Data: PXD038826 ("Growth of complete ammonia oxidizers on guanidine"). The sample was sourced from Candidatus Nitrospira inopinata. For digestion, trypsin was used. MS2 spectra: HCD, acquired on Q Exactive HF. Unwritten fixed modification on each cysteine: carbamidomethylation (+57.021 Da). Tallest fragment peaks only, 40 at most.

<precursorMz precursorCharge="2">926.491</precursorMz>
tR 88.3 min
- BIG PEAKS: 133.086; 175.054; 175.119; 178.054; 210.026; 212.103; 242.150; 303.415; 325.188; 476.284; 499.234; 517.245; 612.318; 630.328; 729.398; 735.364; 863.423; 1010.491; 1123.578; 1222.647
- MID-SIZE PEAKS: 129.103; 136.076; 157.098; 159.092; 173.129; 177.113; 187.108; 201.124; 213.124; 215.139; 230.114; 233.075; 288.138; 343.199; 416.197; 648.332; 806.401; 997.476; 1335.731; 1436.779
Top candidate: (carb)-MIQTLVIFGASGDLTSR [highly likely, 90%]
Mods: carbamylation on the N-terminus
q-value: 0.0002
Taxon: Candidatus Nitrospira
Measured neutral mass: 1850.967 Da
What each peak is: 175.05 is b1 | 175.12 is y1 | 212.10 is int(QT-H2O) | 215.14 is int(TL) | 230.11 is int(QT) | 242.15 is int(IQ) | 288.14 is b2 | 325.19 is int(IQT-H2O) | 343.20 is int(IQT) | 416.20 is b3 | 476.28 is y4 | 499.23 is b4-H2O | 517.25 is b4 | 612.32 is b5-H2O | 630.33 is b5 | 648.33 is y6 | 729.40 is b6 | 735.36 is y7 | 806.40 is y8 | 863.42 is y9 | 1010.49 is y10 | 1123.58 is y11 | 1222.65 is y12 | 1335.73 is y13 | 1436.78 is y14